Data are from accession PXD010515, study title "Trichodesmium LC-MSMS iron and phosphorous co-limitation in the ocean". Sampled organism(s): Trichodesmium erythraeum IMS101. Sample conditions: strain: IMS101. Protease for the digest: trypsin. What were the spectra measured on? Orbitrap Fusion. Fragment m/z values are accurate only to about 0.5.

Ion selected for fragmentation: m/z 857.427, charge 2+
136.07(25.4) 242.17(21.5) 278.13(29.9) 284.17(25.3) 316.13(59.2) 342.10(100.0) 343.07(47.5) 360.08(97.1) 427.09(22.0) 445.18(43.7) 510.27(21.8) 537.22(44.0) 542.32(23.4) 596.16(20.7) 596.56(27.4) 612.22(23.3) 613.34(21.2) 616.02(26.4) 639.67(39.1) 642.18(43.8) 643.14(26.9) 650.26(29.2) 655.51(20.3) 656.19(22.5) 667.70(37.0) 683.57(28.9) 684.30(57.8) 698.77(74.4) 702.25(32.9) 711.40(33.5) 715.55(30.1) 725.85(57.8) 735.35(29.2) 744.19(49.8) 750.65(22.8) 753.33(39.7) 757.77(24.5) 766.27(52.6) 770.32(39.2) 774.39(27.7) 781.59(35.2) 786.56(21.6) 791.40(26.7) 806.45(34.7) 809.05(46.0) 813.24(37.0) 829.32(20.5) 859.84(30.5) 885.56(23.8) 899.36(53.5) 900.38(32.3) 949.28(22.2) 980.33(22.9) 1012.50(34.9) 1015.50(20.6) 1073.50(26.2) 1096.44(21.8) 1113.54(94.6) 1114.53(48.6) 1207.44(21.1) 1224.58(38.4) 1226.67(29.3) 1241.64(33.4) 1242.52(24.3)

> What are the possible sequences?
(-17.03)-QTM(+15.99)IQTLEQTGVTHK, 0.99

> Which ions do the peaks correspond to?
284.17: y2, 342.10: b3-18, 360.08: b3, 445.18: a4, 612.22: y11-18(2+), 642.18: y6, 684.30: b6-18, 702.25: b6, 770.32: y7, 899.36: y8, 900.38: y8 M+1, 1012.50: y9, 1096.44: y10-17, 1113.54: y10, 1114.53: y10 M+1, 1241.64: y11, 1242.52: y11 M+1

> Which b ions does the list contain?
b3 and b6.

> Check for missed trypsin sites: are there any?
None present.

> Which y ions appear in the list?
y2, y6, y7, y8, y9, y10 and y11.